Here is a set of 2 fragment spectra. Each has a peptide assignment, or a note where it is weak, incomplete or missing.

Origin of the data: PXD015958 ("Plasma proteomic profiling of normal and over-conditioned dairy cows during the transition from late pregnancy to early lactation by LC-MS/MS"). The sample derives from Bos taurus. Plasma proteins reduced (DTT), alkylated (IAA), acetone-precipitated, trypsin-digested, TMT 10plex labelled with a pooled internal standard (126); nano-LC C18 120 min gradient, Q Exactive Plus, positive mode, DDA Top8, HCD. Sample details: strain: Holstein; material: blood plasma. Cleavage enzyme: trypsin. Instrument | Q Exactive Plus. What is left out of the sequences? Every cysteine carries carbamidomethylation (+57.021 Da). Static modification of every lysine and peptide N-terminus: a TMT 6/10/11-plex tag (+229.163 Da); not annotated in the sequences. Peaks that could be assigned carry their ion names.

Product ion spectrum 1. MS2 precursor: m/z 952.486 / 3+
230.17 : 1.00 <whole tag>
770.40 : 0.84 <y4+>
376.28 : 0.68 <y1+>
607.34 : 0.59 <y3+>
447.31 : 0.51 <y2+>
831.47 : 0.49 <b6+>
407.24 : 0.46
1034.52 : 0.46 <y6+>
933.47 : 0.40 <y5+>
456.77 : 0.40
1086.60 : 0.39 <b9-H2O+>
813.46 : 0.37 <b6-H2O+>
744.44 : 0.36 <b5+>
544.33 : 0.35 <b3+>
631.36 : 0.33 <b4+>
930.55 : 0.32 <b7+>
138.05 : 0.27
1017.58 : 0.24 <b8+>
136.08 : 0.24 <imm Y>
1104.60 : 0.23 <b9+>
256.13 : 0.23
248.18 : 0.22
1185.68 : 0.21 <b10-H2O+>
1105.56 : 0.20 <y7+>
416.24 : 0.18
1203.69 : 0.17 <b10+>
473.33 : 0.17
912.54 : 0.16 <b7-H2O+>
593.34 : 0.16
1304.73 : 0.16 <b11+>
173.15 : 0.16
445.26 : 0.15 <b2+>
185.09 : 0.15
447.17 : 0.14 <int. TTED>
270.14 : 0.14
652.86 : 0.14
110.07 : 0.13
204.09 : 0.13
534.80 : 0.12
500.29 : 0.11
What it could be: {"SQVSLSVSSVTTEDTATYYCAK": 0.75, "other": 0.25}

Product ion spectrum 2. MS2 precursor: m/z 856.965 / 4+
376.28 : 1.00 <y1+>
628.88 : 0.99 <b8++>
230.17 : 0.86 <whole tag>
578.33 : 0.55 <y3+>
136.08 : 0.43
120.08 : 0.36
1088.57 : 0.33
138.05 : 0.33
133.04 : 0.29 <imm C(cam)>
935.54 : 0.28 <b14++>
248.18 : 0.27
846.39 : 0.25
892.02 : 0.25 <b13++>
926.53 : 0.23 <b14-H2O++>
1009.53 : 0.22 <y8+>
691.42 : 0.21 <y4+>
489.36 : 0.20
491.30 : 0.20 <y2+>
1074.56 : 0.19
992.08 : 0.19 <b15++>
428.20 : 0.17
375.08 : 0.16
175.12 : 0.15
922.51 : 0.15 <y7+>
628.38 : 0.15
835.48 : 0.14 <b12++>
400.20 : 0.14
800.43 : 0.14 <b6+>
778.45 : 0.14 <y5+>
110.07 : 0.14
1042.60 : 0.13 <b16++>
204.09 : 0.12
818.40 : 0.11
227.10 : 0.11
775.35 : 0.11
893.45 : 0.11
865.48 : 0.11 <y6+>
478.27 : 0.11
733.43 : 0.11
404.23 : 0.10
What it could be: {"ESGPSLVKPSQTLSLTCTASGSSLSDK": 0.75, "other": 0.25}